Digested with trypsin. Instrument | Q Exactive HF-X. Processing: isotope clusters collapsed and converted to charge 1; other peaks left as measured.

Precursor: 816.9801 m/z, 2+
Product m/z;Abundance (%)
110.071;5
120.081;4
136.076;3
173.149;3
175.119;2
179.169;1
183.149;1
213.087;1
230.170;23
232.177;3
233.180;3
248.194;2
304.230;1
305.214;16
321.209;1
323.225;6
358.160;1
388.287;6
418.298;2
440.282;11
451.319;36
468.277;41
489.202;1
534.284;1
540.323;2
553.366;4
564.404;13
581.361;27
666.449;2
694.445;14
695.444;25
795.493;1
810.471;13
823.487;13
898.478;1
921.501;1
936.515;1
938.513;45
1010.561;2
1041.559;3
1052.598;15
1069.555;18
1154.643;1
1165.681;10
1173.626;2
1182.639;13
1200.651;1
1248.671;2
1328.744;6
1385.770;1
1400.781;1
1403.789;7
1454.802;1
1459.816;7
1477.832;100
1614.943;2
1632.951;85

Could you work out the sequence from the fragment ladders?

Precursor m/z = 816.9801, charge = 2+, neutral mass = 1631.946 Da.

We read the y series from the C-terminus, starting from water plus a proton (19.018):
y1 451.319: +432.301 = K(+304.21)
y2 564.404: +113.085 = L/I
y3 695.444: +131.040 = M
y4 810.471: +115.027 = D
y6 1052.598: +242.127 = maybe E + L/I; order not shown
y7 1165.681: +113.083 = L/I
Interval from the last y ion to the full peptide (MH+): 467.27 = Y with the terminal +304.21

Starting from a proton (1.007), the b series reads from the N-terminus:
b1 468.277: +467.270 = Y with the terminal +304.21
b2 581.361: +113.084 = L/I
b3 694.445: +113.084 = L/I
b4 823.487: +129.042 = E
b5 938.513: +115.026 = D
b6 1069.555: +131.042 = M
b7 1182.639: +113.084 = L/I
Beyond the last b ion, up to the whole peptide (MH+, less water): 432.30 = K(+304.21)

This spectrum was matched to [TMTpro]-YILEDMLK[TMTpro], which has a computed mass of 1631.945 Da. Telling L from I takes more than these masses.

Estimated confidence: 99%
Ion assignments: 451.319 -> y1; 564.404 -> y2; 695.444 -> y3; 810.471 -> y4; 1052.598 -> y6; 1165.681 -> y7; 468.277 -> b1; 581.361 -> b2; 694.445 -> b3; 823.487 -> b4; 938.513 -> b5; 1069.555 -> b6; 1182.639 -> b7; 921.501 -> y5-H2O; 440.282 -> a1; 553.366 -> a2; 666.449 -> a3; 795.493 -> a4; 1041.559 -> a6; 1154.643 -> a7; 1632.951 -> precursor; 358.160 -> int. LED; 489.202 -> int. LEDM; 136.076 -> Imm-Y; 305.214 -> tag ion